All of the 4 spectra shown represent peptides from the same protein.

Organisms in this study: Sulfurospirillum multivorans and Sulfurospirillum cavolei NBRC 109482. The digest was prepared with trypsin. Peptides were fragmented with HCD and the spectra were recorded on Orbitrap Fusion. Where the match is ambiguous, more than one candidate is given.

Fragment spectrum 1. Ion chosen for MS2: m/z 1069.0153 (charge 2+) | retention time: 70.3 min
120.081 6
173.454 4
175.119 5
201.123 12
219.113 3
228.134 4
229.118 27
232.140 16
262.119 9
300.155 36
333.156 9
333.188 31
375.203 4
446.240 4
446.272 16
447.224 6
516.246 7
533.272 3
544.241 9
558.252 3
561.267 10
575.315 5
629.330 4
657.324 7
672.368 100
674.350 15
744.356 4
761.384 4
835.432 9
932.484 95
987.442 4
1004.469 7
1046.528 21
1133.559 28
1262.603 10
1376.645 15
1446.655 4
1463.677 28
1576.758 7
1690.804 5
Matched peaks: 175.119 [y1] | 232.140 [y2] | 333.188 [y3] | 446.272 [y4] | 575.315 [y5] | 672.368 [y6] | 835.432 [y7] | 932.484 [y8] | 1046.528 [y9] | 1133.559 [y10] | 1262.603 [y11] | 1376.645 [y12] | 1463.677 [y13] | 1576.758 [y14] | 1690.804 [y15] | 229.118 [b2] | 300.155 [b3] | 447.224 [b4] | 561.267 [b5] | 674.350 [b6] | 761.384 [b7] | 1004.469 [b9] | 1446.655 [y13-NH3] | 544.241 [b5-NH3] | 657.324 [b6-NH3] | 744.356 [b7-NH3] | 987.442 [b9-NH3] | 201.123 [a2] | 533.272 [a5] | 219.113 [int AF] | 228.134 [int NL] | 262.119 [int FN] | 333.156 [int AFN] | 375.203 [int FNL] | 446.240 [int LAFN] | 120.081 [F immonium]
Assignment: DLAFNLSNESNPYPEITGR
P(correct): 0.99

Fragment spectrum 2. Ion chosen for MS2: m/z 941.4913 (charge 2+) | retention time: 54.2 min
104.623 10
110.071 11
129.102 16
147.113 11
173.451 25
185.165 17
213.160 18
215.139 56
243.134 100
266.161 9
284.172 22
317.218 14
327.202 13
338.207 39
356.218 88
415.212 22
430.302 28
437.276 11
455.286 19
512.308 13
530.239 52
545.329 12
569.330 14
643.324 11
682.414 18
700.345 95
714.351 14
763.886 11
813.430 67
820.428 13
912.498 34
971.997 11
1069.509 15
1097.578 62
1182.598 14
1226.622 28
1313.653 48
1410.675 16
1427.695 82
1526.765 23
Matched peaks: 147.113 [y1] | 284.172 [y2] | 415.212 [y3] | 530.239 [y4] | 643.324 [y5] | 700.345 [y6] | 813.430 [y7] | 912.498 [y8] | 1097.578 [y10] | 1226.622 [y11] | 1313.653 [y12] | 1427.695 [y13] | 714.351 [y13++] | 1526.765 [y14] | 763.886 [y14++] | 820.428 [y15++] | 243.134 [b2] | 356.218 [b3] | 455.286 [b4] | 569.330 [b5] | 129.102 [y1-H2O] | 266.161 [y2-H2O] | 1410.675 [y13-NH3] | 338.207 [b3-H2O] | 437.276 [b4-H2O] | 215.139 [a2] | 185.165 [int LV-CO] | 213.160 [int LV] | 327.202 [int LVN] | 110.071 [H immonium]
Assignment: EILVNSEGQVIGIDMHK
P(correct): 0.99

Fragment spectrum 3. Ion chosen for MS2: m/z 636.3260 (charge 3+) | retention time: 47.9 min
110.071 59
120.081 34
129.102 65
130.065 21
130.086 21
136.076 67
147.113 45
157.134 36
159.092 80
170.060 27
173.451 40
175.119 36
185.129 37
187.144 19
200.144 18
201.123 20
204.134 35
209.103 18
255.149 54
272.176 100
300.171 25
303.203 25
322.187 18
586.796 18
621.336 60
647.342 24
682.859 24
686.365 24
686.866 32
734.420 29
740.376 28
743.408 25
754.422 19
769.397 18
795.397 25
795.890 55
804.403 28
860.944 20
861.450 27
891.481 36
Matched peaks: 147.113 [y1] | 204.134 [y2] | 303.203 [y3] | 754.422 [y7] | 891.481 [y8] | 647.342 [y12++] | 682.859 [y13++] | 740.376 [y14++] | 804.403 [y15++] | 860.944 [y16++] | 300.171 [b2] | 129.102 [y1-H2O] | 130.086 [y1-NH3] | 795.397 [y15-H2O++] | 795.890 [y15-NH3++] | 272.176 [a2] | 110.071 [H immonium] | 159.092 [W immonium] | 861.450 [y16++ M+1]
Assignment: WLQDAGMTLHVNTHVGK
P(correct): 0.99

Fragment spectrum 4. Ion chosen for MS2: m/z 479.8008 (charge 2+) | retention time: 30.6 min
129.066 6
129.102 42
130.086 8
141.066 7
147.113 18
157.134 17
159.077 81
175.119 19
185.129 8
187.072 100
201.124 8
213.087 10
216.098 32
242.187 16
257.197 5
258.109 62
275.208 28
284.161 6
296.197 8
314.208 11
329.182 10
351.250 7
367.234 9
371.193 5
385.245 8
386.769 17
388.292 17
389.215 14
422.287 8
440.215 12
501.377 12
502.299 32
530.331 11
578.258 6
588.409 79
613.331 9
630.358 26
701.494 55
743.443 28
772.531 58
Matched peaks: 147.113 [y1] | 275.208 [y2] | 388.292 [y3] | 501.377 [y4] | 588.409 [y5] | 701.494 [y6] | 351.250 [y6++] | 772.531 [y7] | 386.769 [y7++] | 422.287 [y8++] | 187.072 [b2] | 258.109 [b3] | 371.193 [b4] | 129.102 [y1-H2O] | 130.086 [y1-NH3] | 257.197 [y2-H2O] | 440.215 [b5-H2O] | 159.077 [a2] | 157.134 [int AL-CO] | 185.129 [int AL] | 201.124 [int LS] | 242.187 [int IK] | 296.197 [int LSI-H2O] | 314.208 [int LSI] | 385.245 [int ALSI]
Assignment: DAALSIIKK
P(correct): 0.99
Further peaks fit a co-eluting peptide: TNLQIVDR (2+, m/z 479.77): 175.119 [y1] | 216.098 [b2] | 329.182 [b3] | 389.215 [y3] | 502.299 [y4] | 630.358 [y5] | 743.443 [y6]

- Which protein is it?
  Glutamate synthase [NADPH] small chain (gltD, A0AA86AK23, Sulfurospirillum multivorans).

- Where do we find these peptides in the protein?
  DLAFNLSNESNPYPEITGR (74-92), WLQDAGMTLHVNTHVGK (200-216), EILVNSEGQVIGIDMHK (342-358), DAALSIIKK (449-457).

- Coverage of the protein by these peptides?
  In residues: 62 of 460, or 13%.